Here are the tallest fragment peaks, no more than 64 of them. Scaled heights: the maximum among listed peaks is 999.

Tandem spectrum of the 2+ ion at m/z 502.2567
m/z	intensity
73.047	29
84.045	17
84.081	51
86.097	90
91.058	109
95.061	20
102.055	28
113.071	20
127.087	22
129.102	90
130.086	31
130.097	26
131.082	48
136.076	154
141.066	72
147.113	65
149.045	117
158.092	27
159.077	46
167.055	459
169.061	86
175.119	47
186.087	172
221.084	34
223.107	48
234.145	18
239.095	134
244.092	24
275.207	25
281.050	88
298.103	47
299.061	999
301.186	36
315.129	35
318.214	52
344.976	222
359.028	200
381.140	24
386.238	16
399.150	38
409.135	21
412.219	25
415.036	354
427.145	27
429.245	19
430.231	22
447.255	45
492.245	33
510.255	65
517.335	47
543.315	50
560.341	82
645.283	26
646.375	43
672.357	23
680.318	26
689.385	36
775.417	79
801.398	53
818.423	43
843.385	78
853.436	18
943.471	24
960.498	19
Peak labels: 186.087: b2 | 129.102: y1-H2O | 86.097: immonium L/I | 169.061: b2-NH3 | 560.341: y4 | 147.113: y1 | 801.398: y6-NH3 | 318.214: y2 | 84.081: immonium K-NH3 | 543.315: y4-NH3 | 298.103: b3-NH3 | 447.255: y3 | 818.423: y6 | 301.186: y2-NH3 | 689.385: y5 | 315.129: b3 | 130.086: y1-NH3 | 102.055: immonium E | 158.092: a2 | 427.145: b4-NH3 | 672.357: y5-NH3 | 430.231: y3-NH3 | 429.245: y3-H2O | 84.045: immonium E-H2O
Sequence: ANEEIEK(carb)K
Confidence: good
Modifications: carbamylation on K7; Molecular formula: C41H70N12O17; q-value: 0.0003; Measured neutral mass: 1002.499 Da; Residues the ladder does not order: A1-N2

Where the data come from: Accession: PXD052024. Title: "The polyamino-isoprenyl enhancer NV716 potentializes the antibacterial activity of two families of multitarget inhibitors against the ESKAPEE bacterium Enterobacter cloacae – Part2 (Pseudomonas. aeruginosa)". Sample source (organism): Pseudomonas aeruginosa BWHPSA046. Proteins were subjected to digestion with trypsin. Tandem mass spectra were obtained on Q Exactive Plus. Multiply charged fragments may be listed at their singly charged m/z, since the data were charge-deconvoluted.